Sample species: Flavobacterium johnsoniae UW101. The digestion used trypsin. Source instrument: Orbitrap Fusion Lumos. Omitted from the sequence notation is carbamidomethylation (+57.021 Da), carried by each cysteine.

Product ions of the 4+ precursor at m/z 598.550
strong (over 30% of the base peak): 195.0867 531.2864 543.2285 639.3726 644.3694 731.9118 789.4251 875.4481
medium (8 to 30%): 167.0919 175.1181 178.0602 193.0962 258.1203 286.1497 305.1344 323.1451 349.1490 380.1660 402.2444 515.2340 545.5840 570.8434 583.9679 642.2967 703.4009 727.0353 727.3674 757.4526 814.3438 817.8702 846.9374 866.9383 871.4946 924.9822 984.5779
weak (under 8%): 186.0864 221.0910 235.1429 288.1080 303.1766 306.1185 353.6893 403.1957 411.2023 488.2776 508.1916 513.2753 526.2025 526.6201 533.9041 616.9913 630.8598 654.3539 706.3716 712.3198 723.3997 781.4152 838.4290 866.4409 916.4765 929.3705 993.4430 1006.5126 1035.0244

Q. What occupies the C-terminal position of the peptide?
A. Arginine, i.e. R.

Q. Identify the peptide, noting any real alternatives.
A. GHQGYVGDDGQHRLNILEVQR, high, 99%

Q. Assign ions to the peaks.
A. a2 = 167.0919; y1 = 175.1181; internal QG = 186.0864; internal GY-CO = 193.0962; b2 = 195.0867; internal GY = 221.0910; y2-NH3 = 286.1497; y2 = 303.1766; b3-H2O = 305.1344; b3-NH3 = 306.1185; b3 = 323.1451; internal QGY = 349.1490; b4 = 380.1660; y3 = 402.2444; y12+++ = 488.2776; y4-H2O = 513.2753; a5 = 515.2340; b5-NH3 = 526.2025; y13+++ = 526.6201; y4 = 531.2864; b5 = 543.2285; b15+++ = 545.5840; y9++ = 570.8434; y15+++ = 583.9679; y16+++ = 616.9913; y10-NH3++ = 630.8598; y10++ = 639.3726; b6 = 642.2967; y5 = 644.3694; y11++ = 703.4009; y12-NH3++ = 723.3997; y12++ = 731.9118; y6 = 757.4526; y13++ = 789.4251; b8 = 814.3438; b15++ = 817.8702; y14-NH3++ = 838.4290; y14++ = 846.9374; y15-H2O++ = 866.4409; y15-NH3++ = 866.9383; y7 = 871.4946; y15++ = 875.4481; y16-NH3++ = 916.4765; y16++ = 924.9822; b9 = 929.3705; y8 = 984.5779; y17++ = 1006.5126; y18++ = 1035.0244

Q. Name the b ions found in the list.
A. b2, b3, b4, b5, b6, b8, b9 and b15.

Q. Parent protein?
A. 1,4-dihydroxy-2-naphthoyl-CoA synthase (menB, A5FG70), residues 84 to 104.

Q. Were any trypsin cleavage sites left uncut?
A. 1 altogether: after R13.

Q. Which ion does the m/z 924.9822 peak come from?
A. The m/z 924.9822 peak is y16++, meaning the last 16 residues (VGDDGQHRLNILEVQR), charge 2+.